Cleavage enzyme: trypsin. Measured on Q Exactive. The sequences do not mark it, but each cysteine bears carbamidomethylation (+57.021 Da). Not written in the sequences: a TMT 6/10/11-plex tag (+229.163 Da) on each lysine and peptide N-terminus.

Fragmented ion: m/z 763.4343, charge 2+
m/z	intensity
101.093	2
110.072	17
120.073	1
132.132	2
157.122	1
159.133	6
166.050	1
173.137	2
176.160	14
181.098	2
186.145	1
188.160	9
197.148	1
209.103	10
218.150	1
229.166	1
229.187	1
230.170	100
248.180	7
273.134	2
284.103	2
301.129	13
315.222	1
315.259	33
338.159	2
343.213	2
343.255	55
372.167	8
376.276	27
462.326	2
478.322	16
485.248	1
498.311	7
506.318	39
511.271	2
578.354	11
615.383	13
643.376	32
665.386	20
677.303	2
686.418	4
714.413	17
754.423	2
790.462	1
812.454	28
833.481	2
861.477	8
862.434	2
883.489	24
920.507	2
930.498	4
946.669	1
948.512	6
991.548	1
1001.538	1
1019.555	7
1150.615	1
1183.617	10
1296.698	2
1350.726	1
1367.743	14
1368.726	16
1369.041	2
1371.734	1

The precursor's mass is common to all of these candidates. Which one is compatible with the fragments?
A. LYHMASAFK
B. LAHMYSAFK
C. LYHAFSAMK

The answer is C, LYHAFSAMK. The b and y ions that match come to 6 for A, 3 for B and 13 for C.

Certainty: very high
Fragment matches: 110.072 immonium H, 209.103 internal HA, 230.170 cleaved tag, 273.134 internal YH-CO, 301.129 internal YH, 315.259 a1, 343.255 b1, 372.167 internal YHA, 376.276 y1, 478.322 a2, 506.318 b2, 578.354 y3, 615.383 a3, 643.376 b3, 665.386 y4, 686.418 a4, 714.413 b4, 754.423 precursor-H2O++, 812.454 y5, 861.477 b5, 883.489 y6, 930.498 b6-H2O, 948.512 b6, 1001.538 b7-H2O, 1019.555 b7, 1183.617 y8